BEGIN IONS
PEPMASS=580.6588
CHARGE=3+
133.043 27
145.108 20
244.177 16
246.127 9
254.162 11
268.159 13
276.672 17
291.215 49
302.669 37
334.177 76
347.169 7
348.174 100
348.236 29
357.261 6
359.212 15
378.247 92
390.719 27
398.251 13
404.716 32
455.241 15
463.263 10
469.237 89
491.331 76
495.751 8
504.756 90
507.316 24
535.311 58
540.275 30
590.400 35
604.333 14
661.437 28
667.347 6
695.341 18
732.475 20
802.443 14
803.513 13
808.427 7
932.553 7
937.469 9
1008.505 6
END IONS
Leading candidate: [iTRAQ4plex]-PVGHC[Carbamidomethyl]LEAAAVLSK[iTRAQ4plex] (confident, 99%)
PTMs: an iTRAQ 4-plex tag on the N-terminus, carbamidomethylation on C5 and an iTRAQ 4-plex tag on K14; Monoisotopic mass: 1738.9644 Da; Precursor mass error: -5.6 ppm; Cleavages seen: 11 of 13; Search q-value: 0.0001; Order taken from the database: P1-G3
What each peak is: Imm-C(cam) at 133.043; whole tag at 145.108; b4++ at 268.159; y1+ at 291.215; b5++ at 348.174; y2+ at 378.247; b3+ at 398.251; b6++ at 404.716; b7++ at 469.237; y3+ at 491.331; b8-H2O++ at 495.751; b8++ at 504.756; a4+ at 507.316; b4+ at 535.311; b9++ at 540.275; y4+ at 590.400; y5+ at 661.437; a5+ at 667.347; b5+ at 695.341; y6+ at 732.475; y7+ at 803.513; b6+ at 808.427; y8+ at 932.553; b7+ at 937.469; b8+ at 1008.505

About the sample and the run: Source organism: Mus musculus. Sample conditions: material: sperm; itraq mix: Cmtm4 knockout and wild type. The enzyme used for digestion was trypsin. The measurements were made on Q Exactive.